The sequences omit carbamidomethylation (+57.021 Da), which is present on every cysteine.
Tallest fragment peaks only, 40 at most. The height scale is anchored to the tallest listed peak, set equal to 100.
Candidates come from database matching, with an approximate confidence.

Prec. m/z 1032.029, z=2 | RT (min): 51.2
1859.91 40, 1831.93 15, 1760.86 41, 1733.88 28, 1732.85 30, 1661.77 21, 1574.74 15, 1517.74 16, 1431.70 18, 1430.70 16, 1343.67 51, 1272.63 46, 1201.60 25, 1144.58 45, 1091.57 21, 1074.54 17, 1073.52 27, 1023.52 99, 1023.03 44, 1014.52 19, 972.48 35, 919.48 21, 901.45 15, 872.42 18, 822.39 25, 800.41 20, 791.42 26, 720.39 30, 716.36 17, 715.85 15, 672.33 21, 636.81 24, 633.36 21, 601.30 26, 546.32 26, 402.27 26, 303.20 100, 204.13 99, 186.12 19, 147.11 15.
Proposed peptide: NSGATRVNTATAGAASSGSVVGK
Chance of being right: 0.99
Calculated monoisotopic mass: 2062.0403 Da
Intensity explained: 96%
Backbone bonds with an ion: 15 of 22
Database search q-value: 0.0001
From protein: Putative dihydrolipoamide acetyltransferase (C3747_222g97, A0A2V2VRW9)
Residues whose order the peaks leave open: N1-N8
Explained peaks: y1 at 147.11; y2-H2O at 186.12; y2 at 204.13; y3 at 303.20; y4 at 402.27; y6 at 546.32; b13 2+ at 601.30; y7 at 633.36; b14 2+ at 636.81; b15 2+ at 672.33; b16 2+ at 715.85; b16 2+ iso1 at 716.36; y8 at 720.39; y9 at 791.42; b8 at 800.41; b19-H2O 2+ at 822.39; b20-NH3 2+ at 872.42; b9 at 901.45; y11 at 919.48; b10 at 972.48; precursor-H2O 2+ at 1023.03; precursor-NH3 2+ at 1023.52; b11 at 1073.52; y13-NH3 at 1074.54; y13 at 1091.57; b12 at 1144.58; b13 at 1201.60; b14 at 1272.63; b15 at 1343.67; b16 at 1430.70; b16 iso1 at 1431.70; b17 at 1517.74; b18 at 1574.74; b19 at 1661.77; a20 at 1732.85; b20 at 1760.86; a21 at 1831.93; b21 at 1859.91

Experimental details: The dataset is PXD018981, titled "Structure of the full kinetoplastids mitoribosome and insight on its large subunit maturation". Species listed for the study: Leishmania tarentolae and Trypanosoma cruzi cruzi. Digest: trypsin. Acquisition was done on Q Exactive.